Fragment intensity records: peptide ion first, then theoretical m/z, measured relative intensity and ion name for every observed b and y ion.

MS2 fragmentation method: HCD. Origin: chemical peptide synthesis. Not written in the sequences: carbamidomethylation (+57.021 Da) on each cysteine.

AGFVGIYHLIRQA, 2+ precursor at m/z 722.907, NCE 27
1. 218.114 22 y2
2. 276.134 41 b3
3. 374.215 32 y3
4. 432.224 22 b5
5. 487.299 32 y4
6. 535.809 59 y9^2
7. 536.303 32 b10^2
8. 545.308 20 b6
9. 585.343 51 y10^2
10. 600.383 24 y5
11. 614.353 17 b11^2
12. 658.877 24 y11^2
13. 678.383 22 b12^2
14. 687.388 32 y12^2
15. 708.372 22 b7
16. 737.442 54 y6
17. 900.505 80 y7
18. 958.515 29 b9
19. 1013.589 32 y8
20. 1070.611 100 y9
21. 1071.599 51 b10
22. 1169.679 24 y10

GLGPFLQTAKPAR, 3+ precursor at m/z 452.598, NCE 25
1. 171.113 13 b2
2. 228.134 3 b3
3. 343.209 6 y3
4. 386.227 4 y7^2
5. 442.769 11 y8^2
6. 471.304 2 y4
7. 516.303 26 y9^2
8. 542.341 2 y5
9. 564.830 21 y10^2
10. 593.341 100 y11^2
11. 643.389 6 y6
12. 771.447 5 y7
13. 884.531 2 y8

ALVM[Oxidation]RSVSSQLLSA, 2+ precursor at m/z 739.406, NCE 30
1. 177.087 36 y2
2. 185.128 19 b2
3. 284.197 7 b3
4. 290.171 16 y3
5. 430.737 10 b8^2
6. 431.232 8 b4
7. 474.253 13 b9^2
8. 538.282 100 b10^2
9. 587.333 7 b5
10. 594.824 66 b11^2
11. 651.366 5 b12^2
12. 674.365 9 b6
13. 694.882 13 b13^2
14. 773.434 33 b7
15. 860.466 24 b8
16. 947.498 16 b9
17. 1047.579 5 y10
18. 1075.556 74 b10
19. 1188.641 67 b11
20. 1301.725 12 b12

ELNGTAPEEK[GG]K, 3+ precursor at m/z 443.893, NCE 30
1. 147.113 2 y1
2. 243.134 9 b2
3. 357.177 2 b3
4. 372.698 100 y5^2
5. 389.251 11 y2
6. 408.217 13 y6^2
7. 458.740 1 y7^2
8. 487.251 4 y8^2
9. 515.246 1 b5
10. 518.293 14 y3
11. 586.283 1 b6
12. 600.815 2 y10^2
13. 647.336 16 y4
14. 744.389 63 y5
15. 815.426 12 y6
16. 916.473 2 y7
17. 973.495 3 y8

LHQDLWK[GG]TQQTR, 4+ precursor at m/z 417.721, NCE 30
1. 175.119 22 y1
2. 247.622 6 b4^2
3. 251.150 54 b2
4. 276.167 31 y2
5. 317.169 3 y5^2
6. 379.209 16 b3
7. 392.216 5 y8^3
8. 404.225 43 y3
9. 438.238 27 y6^2
10. 494.236 100 b4
11. 518.272 4 b7^2
12. 531.278 20 y7^2
13. 532.284 31 y4
14. 607.320 39 b5
15. 633.331 61 y5
16. 793.399 9 b6
17. 875.469 9 y6

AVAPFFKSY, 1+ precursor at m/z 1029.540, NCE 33
1. 171.113 38 b2
2. 182.081 2 y1
3. 242.150 35 b3
4. 269.113 7 y2
5. 339.203 26 b4
6. 397.208 100 y3
7. 486.271 22 b5
8. 544.277 49 y4
9. 633.340 24 b6
10. 691.345 9 y5
11. 761.434 3 b7
12. 788.398 81 y6
13. 848.466 22 b8
14. 859.435 25 y7
15. 958.503 1 y8

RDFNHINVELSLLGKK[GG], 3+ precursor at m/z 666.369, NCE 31
1. 261.156 23 y1
2. 335.656 60 b5^2
3. 389.251 13 y2
4. 392.198 27 b6^2
5. 446.272 51 y3
6. 449.220 100 b7^2
7. 498.754 48 b8^2
8. 533.247 23 b4
9. 559.356 32 y4
10. 563.275 92 b9^2
11. 619.817 30 b10^2
12. 663.333 24 b11^2
13. 670.306 57 b5
14. 672.440 16 y5
15. 719.875 4 b12^2
16. 759.472 42 y6
17. 776.418 6 b13^2
18. 783.390 17 b6
19. 804.928 2 b14^2
20. 868.976 2 b15^2
21. 872.556 27 y7
22. 897.433 6 b7
23. 996.501 3 b8
24. 1001.599 21 y8
25. 1100.667 10 y9
26. 1125.544 4 b9
27. 1214.710 19 y10
28. 1438.744 2 b12

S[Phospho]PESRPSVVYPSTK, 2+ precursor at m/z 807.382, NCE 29
1. 147.113 4 y1
2. 248.160 5 y2
3. 335.193 1 y3
4. 432.245 37 y4
5. 567.319 1 y10^2
6. 595.309 10 y5
7. 610.835 17 y11^2
8. 637.234 2 b5
9. 675.357 17 y12^2
10. 694.377 4 y6
11. 723.883 100 y13^2
12. 977.530 7 y9
13. 1019.456 6 b9
14. 1182.519 12 b10
15. 1220.663 1 y11

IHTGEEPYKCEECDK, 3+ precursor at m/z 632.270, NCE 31
1. 147.113 10 y1
2. 251.150 76 b2
3. 262.140 9 y2
4. 352.198 9 b3
5. 420.647 4 y6^2
6. 422.170 11 y3
7. 484.694 9 y7^2
8. 538.262 4 b5
9. 551.213 9 y4
10. 566.226 3 y8^2
11. 614.752 30 y9^2
12. 667.305 13 b6
13. 672.798 1 b11^2
14. 679.274 8 y10^2
15. 680.256 9 y5
16. 737.319 1 b12^2
17. 743.795 3 y11^2
18. 764.357 2 b7
19. 772.306 23 y12^2
20. 822.829 100 y13^2
21. 840.286 38 y6
22. 874.848 2 b14^2
23. 891.359 7 y14^2
24. 927.421 5 b8
25. 968.381 16 y7
26. 1131.445 6 y8
27. 1228.497 18 y9
28. 1357.540 2 y10

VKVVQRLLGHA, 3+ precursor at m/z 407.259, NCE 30
1. 227.114 18 y2
2. 228.171 13 b2
3. 284.135 16 y3
4. 327.239 5 b3
5. 397.219 4 y4
6. 397.735 9 y7^2
7. 447.269 38 y8^2
8. 496.804 100 y9^2
9. 510.303 3 y5
10. 560.851 45 y10^2
11. 565.861 1 b10^2
12. 666.405 4 y6
13. 710.467 4 b6
14. 794.463 18 y7
15. 893.532 16 y8
16. 992.600 5 y9

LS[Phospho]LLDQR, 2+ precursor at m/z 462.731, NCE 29
1. 175.119 6 y1
2. 266.148 5 y4^2
3. 281.090 6 b2
4. 303.178 100 y2
5. 394.174 1 b3
6. 418.204 32 y3
7. 531.289 43 y4
8. 644.373 24 y5
9. 811.371 9 y6